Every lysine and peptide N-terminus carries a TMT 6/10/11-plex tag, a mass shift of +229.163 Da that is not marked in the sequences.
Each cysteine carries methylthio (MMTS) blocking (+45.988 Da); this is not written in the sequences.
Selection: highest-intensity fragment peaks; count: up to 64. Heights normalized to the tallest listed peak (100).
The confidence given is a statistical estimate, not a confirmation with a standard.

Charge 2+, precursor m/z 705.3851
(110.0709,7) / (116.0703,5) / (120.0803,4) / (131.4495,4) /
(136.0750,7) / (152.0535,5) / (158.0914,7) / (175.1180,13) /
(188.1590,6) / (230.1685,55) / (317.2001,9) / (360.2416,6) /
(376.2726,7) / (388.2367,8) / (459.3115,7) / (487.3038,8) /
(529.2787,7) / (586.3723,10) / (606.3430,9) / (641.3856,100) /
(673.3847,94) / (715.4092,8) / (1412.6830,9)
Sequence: SAVVEM(+15.99)LIM(+15.99)R
Estimated probability: 99%
Chemical formula: C57[13C]4H109N14[15N]O18S2
Calculated mass: 1408.7621 Da
Precursor mass error: -4.6 ppm
Intensity explained: 57%
Bonds covered: 6 of 9
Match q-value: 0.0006
Precursor neutral mass: 1408.756 Da
Order not shown by the fragments: M6-M9
Peak labels:
y1-NH3: 158.0914
y1: 175.1180
intact tag: 230.1685
b1: 317.2001
a2: 360.2416
b2: 388.2367
a3: 459.3115
b3: 487.3038
b4: 586.3723
p-CH4SO(2+): 673.3847
b5: 715.4092

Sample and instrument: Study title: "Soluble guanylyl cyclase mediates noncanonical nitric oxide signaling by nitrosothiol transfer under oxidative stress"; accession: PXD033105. Species listed for the study: Mus musculus and Rattus norvegicus. enzyme=trypsin. The data come from Q Exactive HF.